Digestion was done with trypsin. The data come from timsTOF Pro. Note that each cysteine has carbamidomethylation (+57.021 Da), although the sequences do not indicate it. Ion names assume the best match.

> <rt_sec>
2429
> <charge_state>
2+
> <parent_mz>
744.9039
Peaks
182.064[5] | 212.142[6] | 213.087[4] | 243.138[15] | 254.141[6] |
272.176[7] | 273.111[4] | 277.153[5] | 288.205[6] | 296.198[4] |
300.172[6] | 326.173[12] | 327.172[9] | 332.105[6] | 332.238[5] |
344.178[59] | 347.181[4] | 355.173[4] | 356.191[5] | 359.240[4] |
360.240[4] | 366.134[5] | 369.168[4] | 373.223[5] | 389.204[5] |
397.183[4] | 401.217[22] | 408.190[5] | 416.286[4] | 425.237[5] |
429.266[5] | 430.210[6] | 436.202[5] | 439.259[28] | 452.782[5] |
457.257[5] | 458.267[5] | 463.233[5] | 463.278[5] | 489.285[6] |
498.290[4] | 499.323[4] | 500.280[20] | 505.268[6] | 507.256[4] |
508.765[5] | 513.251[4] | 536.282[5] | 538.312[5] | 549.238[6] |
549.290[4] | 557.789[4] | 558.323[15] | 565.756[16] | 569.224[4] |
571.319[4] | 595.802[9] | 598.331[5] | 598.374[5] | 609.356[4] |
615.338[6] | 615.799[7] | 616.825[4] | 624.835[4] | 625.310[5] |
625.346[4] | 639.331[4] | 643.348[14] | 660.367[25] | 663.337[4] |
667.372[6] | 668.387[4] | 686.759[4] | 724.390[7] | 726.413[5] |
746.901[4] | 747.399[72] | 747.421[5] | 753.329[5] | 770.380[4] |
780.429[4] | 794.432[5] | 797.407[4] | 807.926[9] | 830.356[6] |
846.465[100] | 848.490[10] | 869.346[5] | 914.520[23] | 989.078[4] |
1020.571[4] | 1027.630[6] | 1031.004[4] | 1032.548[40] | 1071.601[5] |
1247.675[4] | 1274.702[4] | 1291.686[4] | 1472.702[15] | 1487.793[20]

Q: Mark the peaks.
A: y2 +IR at 288.205, y3 +A at 359.240, y6 +TAE at 660.367, y7 +S at 747.399, y8 +V at 846.465, y9 +W at 1032.548, b2 +IE at 243.138, b3 +T at 344.178, b4 +L at 457.257, b5 +W at 643.348, y11-NH3^2+ at 615.338, b3-H2O at 326.173, b4-H2O at 439.259, b5-H2O at 625.346, b6-H2O at 724.390, LW-CO internal at 272.176, LW internal at 300.172, TLW internal at 401.217

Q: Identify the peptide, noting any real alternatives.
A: IETLWVSTAEAIR
How sure: 99%
Next best: none found

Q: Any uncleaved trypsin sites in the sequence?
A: Missed sites: 0.